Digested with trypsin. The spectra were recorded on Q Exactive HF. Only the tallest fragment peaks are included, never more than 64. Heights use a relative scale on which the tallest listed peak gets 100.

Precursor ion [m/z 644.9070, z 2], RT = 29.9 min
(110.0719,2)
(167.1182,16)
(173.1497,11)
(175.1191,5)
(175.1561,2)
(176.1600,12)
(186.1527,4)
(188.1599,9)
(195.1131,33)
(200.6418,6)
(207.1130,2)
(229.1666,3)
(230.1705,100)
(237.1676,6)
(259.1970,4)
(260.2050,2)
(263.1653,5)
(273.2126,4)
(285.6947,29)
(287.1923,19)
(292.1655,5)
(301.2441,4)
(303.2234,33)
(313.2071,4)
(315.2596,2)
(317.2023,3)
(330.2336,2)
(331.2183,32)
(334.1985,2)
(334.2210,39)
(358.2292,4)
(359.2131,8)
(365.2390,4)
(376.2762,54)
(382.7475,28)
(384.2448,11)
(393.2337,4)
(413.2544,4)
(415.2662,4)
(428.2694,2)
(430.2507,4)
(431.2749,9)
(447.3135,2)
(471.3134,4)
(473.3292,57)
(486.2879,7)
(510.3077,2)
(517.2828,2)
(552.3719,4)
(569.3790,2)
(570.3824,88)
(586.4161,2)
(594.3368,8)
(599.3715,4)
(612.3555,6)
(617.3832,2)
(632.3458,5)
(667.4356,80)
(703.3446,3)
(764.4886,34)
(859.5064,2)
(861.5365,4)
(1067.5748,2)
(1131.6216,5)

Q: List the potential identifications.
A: (tmt)-TPPPPPPK(tmt) (confident, 99%)

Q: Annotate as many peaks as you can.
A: 167.1182: int. PP-CO, 195.1131: int. PP, 230.1705: whole tag, 292.1655: int. PPP, 303.2234: a1, 331.2183: b1, 334.2210: y4^2, 376.2762: y1, 382.7475: y5^2, 428.2694: b2, 431.2749: y6^2, 473.3292: y2, 552.3719: y3-H2O, 570.3824: y3, 667.4356: y4, 764.4886: y5, 861.5365: y6

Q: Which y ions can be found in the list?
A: y1, y2, y3, y4, y5 and y6.

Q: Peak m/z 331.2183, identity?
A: The peak at m/z 331.2183 is the ion b1, which here means the first residue (T), charge 1+.